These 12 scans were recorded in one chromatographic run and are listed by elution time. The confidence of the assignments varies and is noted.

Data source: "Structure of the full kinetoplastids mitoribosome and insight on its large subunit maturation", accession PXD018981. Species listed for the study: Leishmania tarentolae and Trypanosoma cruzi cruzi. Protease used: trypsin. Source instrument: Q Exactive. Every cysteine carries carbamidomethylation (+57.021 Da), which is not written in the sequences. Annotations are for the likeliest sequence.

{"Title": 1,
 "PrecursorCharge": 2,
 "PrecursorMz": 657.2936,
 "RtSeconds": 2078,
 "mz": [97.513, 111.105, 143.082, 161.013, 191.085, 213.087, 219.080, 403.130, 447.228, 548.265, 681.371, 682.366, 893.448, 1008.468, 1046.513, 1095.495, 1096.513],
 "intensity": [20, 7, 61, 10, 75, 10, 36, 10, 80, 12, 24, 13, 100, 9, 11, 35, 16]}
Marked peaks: [(191.085, "a2"), (213.087, "int(DP)"), (219.080, "b2"), (403.130, "b4-H2O"), (447.228, "y7(2+)"), (548.265, "y9(2+)"), (681.371, "y5"), (893.448, "y7"), (1008.468, "y8"), (1095.495, "y9")]
Assignment: SMSDPDSQYRK - 90%
Share of listed intensity explained: 74%
Order not shown by the fragments: S1-M2, P5-D6, S7-K11

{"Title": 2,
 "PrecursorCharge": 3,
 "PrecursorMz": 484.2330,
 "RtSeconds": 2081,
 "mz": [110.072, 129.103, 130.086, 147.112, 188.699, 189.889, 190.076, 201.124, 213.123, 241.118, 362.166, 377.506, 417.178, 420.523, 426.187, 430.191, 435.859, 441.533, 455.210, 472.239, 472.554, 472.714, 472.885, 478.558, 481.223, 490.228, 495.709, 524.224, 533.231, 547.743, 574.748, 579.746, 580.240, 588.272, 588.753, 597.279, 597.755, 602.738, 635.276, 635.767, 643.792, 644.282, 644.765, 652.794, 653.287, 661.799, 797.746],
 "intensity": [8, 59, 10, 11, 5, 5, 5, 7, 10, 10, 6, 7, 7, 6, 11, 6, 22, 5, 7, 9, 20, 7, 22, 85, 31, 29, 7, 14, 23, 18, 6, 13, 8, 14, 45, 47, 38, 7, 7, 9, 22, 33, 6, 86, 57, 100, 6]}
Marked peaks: [(129.103, "y1-H2O"), (130.086, "y1-NH3"), (147.112, "y1"), (241.118, "b2-NH3"), (441.533, "y11(3+)"), (455.210, "b4-NH3"), (472.239, "b4"), (478.558, "p-NH3(3+)"), (481.223, "y8-H2O(2+)"), (490.228, "y8(2+)"), (547.743, "y9(2+)"), (588.272, "y10-H2O(2+)"), (597.279, "y10(2+)"), (643.792, "b11-H2O(2+)"), (644.282, "b11-NH3(2+)"), (652.794, "b11(2+)"), (653.287, "y11-NH3(2+)"), (661.799, "y11(2+)")]
Assignment: KEVDQQLQPAEK + a calcium ion in place of two protons (+37.947 Da) (site open) - 85%

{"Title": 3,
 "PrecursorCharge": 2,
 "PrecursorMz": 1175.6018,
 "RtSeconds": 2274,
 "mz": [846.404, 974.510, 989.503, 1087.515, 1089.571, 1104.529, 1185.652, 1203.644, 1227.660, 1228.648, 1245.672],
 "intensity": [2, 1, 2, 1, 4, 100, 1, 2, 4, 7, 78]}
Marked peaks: -
Assignment: not identified

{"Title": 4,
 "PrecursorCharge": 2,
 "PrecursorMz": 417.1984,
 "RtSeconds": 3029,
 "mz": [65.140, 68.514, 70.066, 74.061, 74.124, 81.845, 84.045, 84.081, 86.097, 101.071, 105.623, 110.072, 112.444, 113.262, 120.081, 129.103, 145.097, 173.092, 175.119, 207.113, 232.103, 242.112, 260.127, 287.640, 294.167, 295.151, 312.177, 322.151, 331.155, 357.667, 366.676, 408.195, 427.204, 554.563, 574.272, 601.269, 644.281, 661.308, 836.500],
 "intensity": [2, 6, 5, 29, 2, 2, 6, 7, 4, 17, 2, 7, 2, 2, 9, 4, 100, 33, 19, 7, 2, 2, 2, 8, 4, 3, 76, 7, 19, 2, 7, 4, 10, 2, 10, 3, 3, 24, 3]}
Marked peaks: [(74.061, "a1"), (110.072, "H immonium"), (120.081, "F immonium"), (145.097, "a2"), (173.092, "b2"), (175.119, "y1"), (242.112, "b3-H2O"), (260.127, "b3"), (287.640, "y4(2+)"), (294.167, "y2-H2O"), (295.151, "y2-NH3"), (312.177, "y2"), (322.151, "y5-H2O(2+)"), (331.155, "y5(2+)"), (357.667, "y6-H2O(2+)"), (366.676, "y6(2+)"), (408.195, "p-H2O(2+)"), (427.204, "y3"), (574.272, "y4"), (644.281, "y5-NH3"), (661.308, "y5")]
Assignment: TASFDHR - 99%
Share of listed intensity explained: 83%
Order not shown by the fragments: none

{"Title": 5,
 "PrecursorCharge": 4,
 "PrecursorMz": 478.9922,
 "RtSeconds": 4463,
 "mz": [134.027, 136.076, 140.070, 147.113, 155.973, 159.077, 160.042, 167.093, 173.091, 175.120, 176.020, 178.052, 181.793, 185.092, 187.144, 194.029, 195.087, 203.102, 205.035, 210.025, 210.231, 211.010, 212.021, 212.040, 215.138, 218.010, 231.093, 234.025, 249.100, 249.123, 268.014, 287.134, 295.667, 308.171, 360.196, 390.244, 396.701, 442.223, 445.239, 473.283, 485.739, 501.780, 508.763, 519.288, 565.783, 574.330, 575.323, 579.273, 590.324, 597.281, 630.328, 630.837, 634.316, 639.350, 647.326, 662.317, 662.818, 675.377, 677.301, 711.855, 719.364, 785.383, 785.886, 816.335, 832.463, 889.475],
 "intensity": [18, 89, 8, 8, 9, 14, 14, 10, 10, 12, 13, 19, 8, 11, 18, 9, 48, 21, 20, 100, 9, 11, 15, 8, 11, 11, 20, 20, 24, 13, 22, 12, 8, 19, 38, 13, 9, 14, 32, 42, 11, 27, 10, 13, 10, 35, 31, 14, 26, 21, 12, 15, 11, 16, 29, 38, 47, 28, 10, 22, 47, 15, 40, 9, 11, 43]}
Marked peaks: [(175.120, "y1"), (187.144, "a2"), (215.138, "b2"), (590.324, "b5"), (647.326, "y5"), (662.317, "b12(2+)"), (662.818, "b12(2+)+i"), (711.855, "y12(2+)"), (785.383, "y13(2+)")]
Assignment: LTEFVGHNPRN[Deamidated]GTQWR - 55%; else LTEFVGHN[Deamidated]PRNGTQWR - 10%

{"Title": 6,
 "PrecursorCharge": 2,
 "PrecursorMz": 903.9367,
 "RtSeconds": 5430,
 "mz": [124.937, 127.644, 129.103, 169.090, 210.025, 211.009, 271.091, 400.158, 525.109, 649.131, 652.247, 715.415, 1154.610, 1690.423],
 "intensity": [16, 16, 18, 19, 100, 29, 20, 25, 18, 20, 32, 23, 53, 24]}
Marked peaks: [(400.158, "b3"), (652.247, "b5"), (715.415, "y6"), (1154.610, "y10")]
Assignment: HFDHDPNLDVVDLNR with an M+1 precursor - 60%

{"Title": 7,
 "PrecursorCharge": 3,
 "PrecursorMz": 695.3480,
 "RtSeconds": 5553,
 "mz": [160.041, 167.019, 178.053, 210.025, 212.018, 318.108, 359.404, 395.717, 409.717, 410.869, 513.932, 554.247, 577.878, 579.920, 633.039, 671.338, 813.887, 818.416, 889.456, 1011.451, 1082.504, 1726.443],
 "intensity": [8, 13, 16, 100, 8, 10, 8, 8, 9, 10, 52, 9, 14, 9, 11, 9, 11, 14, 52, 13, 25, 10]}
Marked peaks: [(409.717, "b7(2+)"), (554.247, "y4"), (818.416, "b7"), (889.456, "b8"), (1082.504, "y9")]
Assignment: ERQGSLFAIAN[Deamidated]DVKYDEK - 85%
Share of listed intensity explained: 26%
Order not shown by the fragments: E1-F7, A10-K14, Y15-K18

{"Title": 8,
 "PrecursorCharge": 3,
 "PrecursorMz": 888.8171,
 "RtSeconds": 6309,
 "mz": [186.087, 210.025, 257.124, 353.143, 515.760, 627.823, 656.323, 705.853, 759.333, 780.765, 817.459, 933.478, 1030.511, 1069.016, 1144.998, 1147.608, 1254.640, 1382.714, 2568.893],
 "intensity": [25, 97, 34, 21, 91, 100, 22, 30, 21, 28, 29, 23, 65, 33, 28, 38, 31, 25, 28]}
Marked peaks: [(186.087, "b2"), (257.124, "b3"), (515.760, "y10(2+)"), (817.459, "b15(2+)"), (933.478, "y9"), (1030.511, "y10"), (1147.608, "y21(2+)")]
Assignment: NAALLQDLIRNPDKAPPTSTASVDR with an M+1 precursor - 60%

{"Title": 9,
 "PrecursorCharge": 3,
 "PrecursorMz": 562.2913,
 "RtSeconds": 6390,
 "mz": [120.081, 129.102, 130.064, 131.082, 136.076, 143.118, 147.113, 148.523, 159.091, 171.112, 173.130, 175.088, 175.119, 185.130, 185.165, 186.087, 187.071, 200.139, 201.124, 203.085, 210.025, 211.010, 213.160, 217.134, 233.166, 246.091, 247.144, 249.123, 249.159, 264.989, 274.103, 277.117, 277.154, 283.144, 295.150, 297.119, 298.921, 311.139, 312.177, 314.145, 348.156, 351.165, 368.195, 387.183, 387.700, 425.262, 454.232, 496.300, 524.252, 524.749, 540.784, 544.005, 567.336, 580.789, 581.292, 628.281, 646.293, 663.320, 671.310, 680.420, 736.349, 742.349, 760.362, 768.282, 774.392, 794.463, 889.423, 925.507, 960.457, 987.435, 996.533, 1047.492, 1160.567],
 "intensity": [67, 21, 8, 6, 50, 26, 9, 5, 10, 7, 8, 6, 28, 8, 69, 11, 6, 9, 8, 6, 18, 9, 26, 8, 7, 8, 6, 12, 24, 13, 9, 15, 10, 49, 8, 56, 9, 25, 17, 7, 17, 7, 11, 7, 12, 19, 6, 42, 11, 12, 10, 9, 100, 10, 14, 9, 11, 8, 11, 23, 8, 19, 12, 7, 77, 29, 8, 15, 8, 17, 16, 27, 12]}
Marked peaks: [(120.081, "F immonium"), (175.119, "y1"), (186.087, "b2"), (295.150, "y2-NH3"), (297.119, "b3-NH3"), (312.177, "y2"), (314.145, "b3"), (348.156, "int(FEA)"), (425.262, "y3"), (496.300, "y4"), (567.336, "y5"), (671.310, "b6-H2O"), (680.420, "y6"), (742.349, "b7-H2O"), (760.362, "b7"), (794.463, "y7"), (925.507, "y8"), (987.435, "b9-H2O"), (996.533, "y9")]
Assignment: QGQVFEAMNIAAIHR - 99%
Share of listed intensity explained: 39%
Order not shown by the fragments: Q1-G2, V4-E6

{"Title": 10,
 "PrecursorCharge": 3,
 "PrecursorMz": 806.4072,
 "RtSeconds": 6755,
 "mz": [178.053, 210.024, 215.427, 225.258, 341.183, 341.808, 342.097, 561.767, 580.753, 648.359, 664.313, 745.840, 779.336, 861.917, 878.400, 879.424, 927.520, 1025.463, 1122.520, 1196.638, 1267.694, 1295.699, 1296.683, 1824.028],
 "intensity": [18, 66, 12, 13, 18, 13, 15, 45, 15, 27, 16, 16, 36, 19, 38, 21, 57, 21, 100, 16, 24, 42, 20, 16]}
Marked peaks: [(561.767, "y9(2+)"), (648.359, "b12(2+)"), (664.313, "y5"), (745.840, "y13(2+)"), (779.336, "y6"), (878.400, "y7"), (927.520, "b8"), (1025.463, "y8"), (1122.520, "y9"), (1196.638, "b11"), (1267.694, "a12"), (1295.699, "b12")]
Assignment: VSDLKRLDPN[Deamidated]GVPFVDMQTER - 85%
Share of listed intensity explained: 64%
Order not shown by the fragments: V1-D8, P9-G11, M17-R21

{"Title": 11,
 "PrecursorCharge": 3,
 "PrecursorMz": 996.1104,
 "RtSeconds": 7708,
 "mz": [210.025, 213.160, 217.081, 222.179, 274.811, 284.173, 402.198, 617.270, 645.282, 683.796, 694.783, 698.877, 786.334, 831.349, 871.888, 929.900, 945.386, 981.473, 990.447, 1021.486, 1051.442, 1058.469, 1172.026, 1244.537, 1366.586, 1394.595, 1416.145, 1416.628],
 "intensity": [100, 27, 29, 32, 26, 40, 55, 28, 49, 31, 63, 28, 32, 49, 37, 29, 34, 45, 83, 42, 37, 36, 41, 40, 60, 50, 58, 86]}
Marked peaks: -
Assignment: unknown

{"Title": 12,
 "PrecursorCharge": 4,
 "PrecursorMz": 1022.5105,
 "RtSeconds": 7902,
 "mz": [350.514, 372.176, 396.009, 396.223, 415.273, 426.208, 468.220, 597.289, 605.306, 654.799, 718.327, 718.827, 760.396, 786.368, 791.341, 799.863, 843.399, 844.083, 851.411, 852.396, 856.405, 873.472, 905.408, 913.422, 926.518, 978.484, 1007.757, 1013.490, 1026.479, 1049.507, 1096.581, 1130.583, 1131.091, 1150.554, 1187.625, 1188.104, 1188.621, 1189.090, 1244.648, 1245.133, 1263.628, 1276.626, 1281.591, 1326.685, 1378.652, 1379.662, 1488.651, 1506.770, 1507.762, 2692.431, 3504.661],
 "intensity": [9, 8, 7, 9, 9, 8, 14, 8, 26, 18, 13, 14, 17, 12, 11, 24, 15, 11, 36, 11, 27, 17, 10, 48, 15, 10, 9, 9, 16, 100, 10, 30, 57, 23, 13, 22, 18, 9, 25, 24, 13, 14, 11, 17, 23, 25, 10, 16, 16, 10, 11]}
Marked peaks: [(426.208, "y7(2+)"), (468.220, "b4"), (718.327, "b11(2+)"), (718.827, "b11(2+)+i"), (791.341, "b12-NH3(2+)"), (799.863, "b12(2+)"), (851.411, "y7"), (852.396, "b7-NH3"), (856.405, "b13(2+)"), (913.422, "b14(2+)"), (1049.507, "y9"), (1130.583, "y20(2+)"), (1131.091, "y20(2+)+i"), (1150.554, "y10"), (1187.625, "y21(2+)"), (1263.628, "y11"), (1281.591, "b21-NH3(2+)"), (1378.652, "y12"), (1379.662, "y12+i"), (1506.770, "y13"), (1507.762, "y13+i")]
Assignment: TTQHKWSHWDQYLNPQITQSVKDLTPTPEYVGMR with an M+2 precursor - 65%; else TTQHKWSHWDQYLNPQ[Deamidated]ITQSVKDLTPTPEYVGMR with an M+1 precursor - 15%